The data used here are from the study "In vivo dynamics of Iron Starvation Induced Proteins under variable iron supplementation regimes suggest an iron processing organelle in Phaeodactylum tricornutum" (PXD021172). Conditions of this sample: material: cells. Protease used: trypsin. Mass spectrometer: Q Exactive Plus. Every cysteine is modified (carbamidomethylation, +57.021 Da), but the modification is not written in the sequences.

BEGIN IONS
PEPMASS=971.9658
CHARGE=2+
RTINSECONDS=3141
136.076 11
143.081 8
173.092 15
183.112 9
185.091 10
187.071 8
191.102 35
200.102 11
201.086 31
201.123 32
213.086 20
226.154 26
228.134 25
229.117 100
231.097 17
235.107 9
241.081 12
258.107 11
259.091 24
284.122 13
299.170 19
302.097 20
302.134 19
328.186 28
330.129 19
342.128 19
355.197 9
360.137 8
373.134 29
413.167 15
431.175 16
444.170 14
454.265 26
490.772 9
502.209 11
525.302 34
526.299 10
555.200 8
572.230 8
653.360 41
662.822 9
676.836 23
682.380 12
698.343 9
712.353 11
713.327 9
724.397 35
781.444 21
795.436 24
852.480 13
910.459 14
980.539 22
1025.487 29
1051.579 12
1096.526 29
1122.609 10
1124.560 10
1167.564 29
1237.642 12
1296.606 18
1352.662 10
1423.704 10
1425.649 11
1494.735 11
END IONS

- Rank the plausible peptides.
  VEVPKEVAQAADDAAEETA (prob. 99%)

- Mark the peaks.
  173.092 -> y2-H2O; 191.102 -> y2; 201.123 -> a2; 229.117 -> b2; 258.107 -> internal AAD; 299.170 -> internal VAQ; 302.097 -> internal ADD; 302.134 -> y3-H2O; 328.186 -> b3; 330.129 -> internal AEE; 342.128 -> internal EET-H2O; 355.197 -> internal PKE; 360.137 -> internal EET; 373.134 -> internal AADD; 431.175 -> y4-H2O; 454.265 -> internal EVPK; 490.772 -> b9^2; 502.209 -> y5-H2O; 525.302 -> internal PKEVA; 653.360 -> internal PKEVAQ; 676.836 -> b13^2; 682.380 -> b6; 712.353 -> b14^2; 781.444 -> b7; 852.480 -> b8; 980.539 -> b9; 1051.579 -> b10; 1122.609 -> b11; 1237.642 -> b12; 1352.662 -> b13; 1423.704 -> b14; 1494.735 -> b15

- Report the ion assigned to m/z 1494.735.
  The peak at m/z 1494.735 belongs to b15, i.e. the first 15 residues (VEVPKEVAQAADDAA), charge 1+.

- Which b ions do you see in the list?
  b2, b3, b6, b7, b8, b9, b10, b11, b12, b13, b14 and b15.